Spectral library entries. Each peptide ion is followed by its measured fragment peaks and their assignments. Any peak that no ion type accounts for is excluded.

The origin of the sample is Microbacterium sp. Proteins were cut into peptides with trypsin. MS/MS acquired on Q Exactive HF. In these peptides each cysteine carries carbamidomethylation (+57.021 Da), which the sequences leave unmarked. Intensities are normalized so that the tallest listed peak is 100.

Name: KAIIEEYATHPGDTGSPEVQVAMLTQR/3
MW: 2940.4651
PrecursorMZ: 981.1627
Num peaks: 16
295.213 30 b3-H2O
313.222 42 b3
404.222 14 y3
426.306 18 b4
648.348 13 y5
719.384 70 y6
818.455 18 y7
946.507 78 y8
1019.528 11 b9
1045.583 16 y9
1156.591 48 b10
1271.677 100 y11
1358.726 10 y12
1516.773 19 y14
1670.799 12 b16
1785.863 62 y17
Conf.: 99%

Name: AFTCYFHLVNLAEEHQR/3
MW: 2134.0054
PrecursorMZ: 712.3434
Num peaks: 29
175.119 31 y1
185.165 18 int(LV-CO)
191.118 100 a2
200.140 5 int(NL-CO)
201.087 3 int(AE)
213.160 18 int(LV)
219.113 35 b2
223.155 3 int(HL-CO)
228.136 5 int(NL)
249.125 3 int(FT)
251.151 9 int(HL)
262.085 12 int(TC)
285.134 4 int(FH)
302.149 3 b3-H2O
303.178 11 y2
320.160 5 b3
398.218 4 int(FHL)
425.152 5 int(TCY)
440.232 15 y3
448.199 8 int(YFH)
569.282 17 y4
681.287 5 y5-NH3
698.322 33 y5
769.359 39 y6
882.442 12 y7
996.482 34 y8
1095.556 31 y9
1208.646 18 y10
1345.711 9 y11
Conf.: 99%

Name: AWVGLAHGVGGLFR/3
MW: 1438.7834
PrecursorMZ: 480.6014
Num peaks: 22
110.072 100 imm. H
120.081 27 imm. F
143.118 14 int(GL-CO)
159.092 27 imm. W
167.094 4 int(HG-CO)
171.113 15 int(GL)
175.118 26 y1
181.108 7 int(AH-CO)
195.087 7 int(HG)
209.103 17 int(AH)
230.129 73 a2
242.150 4 int(GLA)
258.124 97 b2
270.181 15 int(VGL)
305.161 5 y2-NH3
322.190 5 y2
549.314 31 y5
648.378 8 y6
688.391 5 y7-NH3
705.405 71 y7
842.454 26 y8
913.495 8 y9
Conf.: 99%

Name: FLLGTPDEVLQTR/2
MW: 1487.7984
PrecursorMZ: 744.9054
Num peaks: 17
120.081 83 imm. F
159.076 4 int(GT)
171.114 5 int(LG)
175.119 25 y1
233.165 72 a2
254.150 4 int(LGT-H2O)
261.160 57 b2
272.161 14 int(LGT)
404.225 6 y3
517.305 5 y4
616.375 6 y5
860.448 7 y7
957.501 100 y8
1058.534 7 y9
1097.553 7 y10-H2O
1115.568 42 y10
1228.657 33 y11
Conf.: 99%